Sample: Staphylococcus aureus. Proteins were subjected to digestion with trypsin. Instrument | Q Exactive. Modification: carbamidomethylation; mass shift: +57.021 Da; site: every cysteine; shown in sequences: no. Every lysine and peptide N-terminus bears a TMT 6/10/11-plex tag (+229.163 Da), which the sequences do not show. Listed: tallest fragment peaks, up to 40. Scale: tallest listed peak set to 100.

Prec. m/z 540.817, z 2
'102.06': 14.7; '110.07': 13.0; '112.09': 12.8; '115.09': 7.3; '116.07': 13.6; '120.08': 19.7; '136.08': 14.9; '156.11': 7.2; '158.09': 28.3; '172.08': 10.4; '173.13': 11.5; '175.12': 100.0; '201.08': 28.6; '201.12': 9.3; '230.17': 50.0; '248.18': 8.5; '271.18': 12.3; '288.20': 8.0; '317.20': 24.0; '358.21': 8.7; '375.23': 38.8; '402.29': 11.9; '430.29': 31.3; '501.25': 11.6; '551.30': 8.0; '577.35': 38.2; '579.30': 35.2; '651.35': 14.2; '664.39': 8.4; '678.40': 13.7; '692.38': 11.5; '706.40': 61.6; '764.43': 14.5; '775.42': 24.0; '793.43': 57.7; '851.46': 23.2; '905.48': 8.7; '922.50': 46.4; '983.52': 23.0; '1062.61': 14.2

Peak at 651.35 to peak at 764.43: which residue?
Difference 113.08, in line with leucine or isoleucine (L/I) (residue mass 113.08).

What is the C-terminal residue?
Arginine, symbol R.

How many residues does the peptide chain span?
It contains 7 residues.

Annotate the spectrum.
y1 +R	175.12
y2 +L	288.20
y3 +S	375.23
y5 +FE	651.35
y6 +I	764.43
b1 +S	317.20
b2 +I	430.29
b3 +F	577.35
b4 +E	706.40
b5 +S	793.43
y1-NH3	158.09
y2-NH3	271.18
y3-NH3	358.21
b5-H2O	775.42
a2	402.29
a4	678.40
internal SL-CO	173.13
internal SL	201.12
E immonium	102.06
R-NH3 immonium	112.09
F immonium	120.08
whole tag	230.17

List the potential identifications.
* SIFESLR (very high)

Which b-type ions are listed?
b1, b2, b3, b4 and b5.

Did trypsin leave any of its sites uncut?
Missed sites: 0.